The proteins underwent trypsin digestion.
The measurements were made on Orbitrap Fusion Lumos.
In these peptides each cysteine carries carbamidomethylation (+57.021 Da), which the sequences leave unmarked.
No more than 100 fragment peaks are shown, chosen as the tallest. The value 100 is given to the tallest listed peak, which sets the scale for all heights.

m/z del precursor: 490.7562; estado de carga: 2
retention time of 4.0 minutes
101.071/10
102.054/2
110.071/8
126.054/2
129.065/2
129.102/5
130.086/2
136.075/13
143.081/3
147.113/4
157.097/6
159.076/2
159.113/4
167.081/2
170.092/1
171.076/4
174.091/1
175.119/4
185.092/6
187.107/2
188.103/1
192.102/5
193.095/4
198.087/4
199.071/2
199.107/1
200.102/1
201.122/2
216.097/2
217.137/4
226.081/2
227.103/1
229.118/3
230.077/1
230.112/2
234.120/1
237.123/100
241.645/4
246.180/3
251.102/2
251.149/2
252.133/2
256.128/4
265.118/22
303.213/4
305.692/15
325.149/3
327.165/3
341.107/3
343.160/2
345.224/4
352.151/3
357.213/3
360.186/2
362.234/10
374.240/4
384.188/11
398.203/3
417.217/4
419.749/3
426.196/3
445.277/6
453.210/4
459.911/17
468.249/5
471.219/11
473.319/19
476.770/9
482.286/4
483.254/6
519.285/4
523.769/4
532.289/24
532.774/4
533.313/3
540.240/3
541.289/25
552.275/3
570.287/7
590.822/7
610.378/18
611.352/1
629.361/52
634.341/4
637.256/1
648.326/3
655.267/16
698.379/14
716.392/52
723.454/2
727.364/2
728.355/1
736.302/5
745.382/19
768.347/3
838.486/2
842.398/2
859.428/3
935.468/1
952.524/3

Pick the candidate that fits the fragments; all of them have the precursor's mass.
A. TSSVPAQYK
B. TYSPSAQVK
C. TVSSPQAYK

Select B (TYSPSAQVK). The matched b and y ions number 1 for A, 8 for B and 2 for C.

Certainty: 99%
Fragment ions:
147.113 y(1)
246.180 y(2)
374.240 y(3)
445.277 y(4)
629.361 y(6)
716.392 y(7)
265.118 b(2)
352.151 b(3)
129.102 y(1)-H2O
130.086 y(1)-NH3
357.213 y(3)-NH3
611.352 y(6)-H2O
698.379 y(7)-H2O
237.123 a(2)
256.128 PSA internal
343.160 SPSA internal
384.188 PSAQ internal
483.254 PSAQV internal
101.071 imm Q
136.075 imm Y